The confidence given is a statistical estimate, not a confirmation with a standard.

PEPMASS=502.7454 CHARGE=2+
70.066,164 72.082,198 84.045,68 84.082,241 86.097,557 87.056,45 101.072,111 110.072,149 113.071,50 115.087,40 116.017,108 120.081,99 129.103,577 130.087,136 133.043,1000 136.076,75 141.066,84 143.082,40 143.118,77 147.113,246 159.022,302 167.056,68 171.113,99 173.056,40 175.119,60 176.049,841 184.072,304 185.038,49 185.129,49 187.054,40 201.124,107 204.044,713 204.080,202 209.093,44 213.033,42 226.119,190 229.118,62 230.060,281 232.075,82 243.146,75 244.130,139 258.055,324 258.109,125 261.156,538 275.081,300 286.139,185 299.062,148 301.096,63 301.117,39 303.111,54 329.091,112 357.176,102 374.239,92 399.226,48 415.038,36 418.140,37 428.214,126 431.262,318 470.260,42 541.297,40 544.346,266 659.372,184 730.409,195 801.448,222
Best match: [Carbamyl]-C[Carbamidomethyl]AADLGLNK [99%]
PTMs: carbamylation on the N-terminus and carbamidomethylation on C1
Elemental formula: C40H69N13O15S
Calculated mass: 1003.4757 Da
Mass error: +0.6 ppm
Intensity explained: 66%
Precursor neutral mass: 1003.476 Da
Stretches of unproven order: none
Marked peaks: 147.11 is y1 +K; 261.16 is y2 +N; 374.24 is y3 +L; 431.26 is y4 +G; 544.35 is y5 +L; 659.37 is y6 +D; 730.41 is y7 +A; 801.45 is y8 +A; 204.04 is b1 +[Carbamyl]-C[Carbamidomethyl]; 275.08 is b2 +A; 129.10 is y1-H2O; 130.09 is y1-NH3; 243.15 is y2-H2O; 244.13 is y2-NH3; 176.05 is a1; 115.09 is int. AA-CO; 143.08 is int. AA; 143.12 is int. LG-CO; 171.11 is int. LG; 201.12 is int. DL-CO; 229.12 is int. DL; 258.11 is int. AAD; 286.14 is int. DLG; 357.18 is int. ADLG; 399.23 is int. DLGL; 84.08 is imm. K-NH3; 86.10 is imm. L/I; 87.06 is imm. N; 133.04 is imm. C(cam)

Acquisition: Sample organism: Homo sapiens. Sample details: material: lung tissue; clinical group: lung squamous cell carcinoma tumor; method: label-free LC-MS/MS, Q Exactive, basic reversed-phase fractionation; fraction: bRPLC fraction 04. Protein digestion was performed with trypsin. The data were collected using HCD fragmentation.